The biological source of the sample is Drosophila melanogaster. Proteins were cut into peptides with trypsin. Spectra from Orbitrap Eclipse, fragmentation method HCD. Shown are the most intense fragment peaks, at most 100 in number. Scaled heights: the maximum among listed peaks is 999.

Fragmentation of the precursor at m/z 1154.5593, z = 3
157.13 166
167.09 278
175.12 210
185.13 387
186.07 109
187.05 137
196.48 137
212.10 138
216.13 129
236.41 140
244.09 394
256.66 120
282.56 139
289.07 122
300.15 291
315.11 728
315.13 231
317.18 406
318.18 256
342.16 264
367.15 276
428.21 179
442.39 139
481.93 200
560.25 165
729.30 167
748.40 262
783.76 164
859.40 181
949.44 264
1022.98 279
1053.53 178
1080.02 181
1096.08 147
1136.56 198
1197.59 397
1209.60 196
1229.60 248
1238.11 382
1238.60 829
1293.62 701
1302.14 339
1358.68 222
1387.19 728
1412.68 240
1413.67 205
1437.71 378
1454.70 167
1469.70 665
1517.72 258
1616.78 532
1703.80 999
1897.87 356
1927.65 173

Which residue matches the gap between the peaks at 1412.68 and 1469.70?
The step is 57.02; glycine (G) has residue mass 57.02 and matches it.

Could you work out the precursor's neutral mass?
Evaluating 3 × (m/z − 1.00728) gives 3460.656 Da.

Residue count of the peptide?
32 residues.

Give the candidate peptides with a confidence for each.
LADQC[Carbamidomethyl]TGLQGFLIFH[Carbamidomethyl]SFGGGTGSGFTSLLMER
Match confidence: 0.90

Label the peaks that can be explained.
175.12 (y1), 748.40 (y6), 1053.53 (y9), 1197.59 (y11), 1412.68 (y14), 1469.70 (y15), 1616.78 (y16), 1703.80 (y17), 1897.87 (y18), 949.44 (y18^2), 1022.98 (y19^2), 1209.60 (y22^2), 1238.11 (y23^2), 1302.14 (y24^2), 1358.68 (y25^2), 1387.19 (y26^2), 1437.71 (y27^2), 1517.72 (y28^2), 185.13 (b2), 300.15 (b3), 428.21 (b4), 859.40 (b8), 1229.60 (y23-NH3^2), 1293.62 (y24-NH3^2), 157.13 (a2), 244.09 (DQ internal), 315.13 (ADQ internal), 318.18 (GFL internal), 342.16 (FH[Carbamidomethyl] internal), 1238.60 (y23^2 isotope)

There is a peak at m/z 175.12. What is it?
The ion observed at m/z 175.12 is y1. It represents the last residue (R), charge 1+.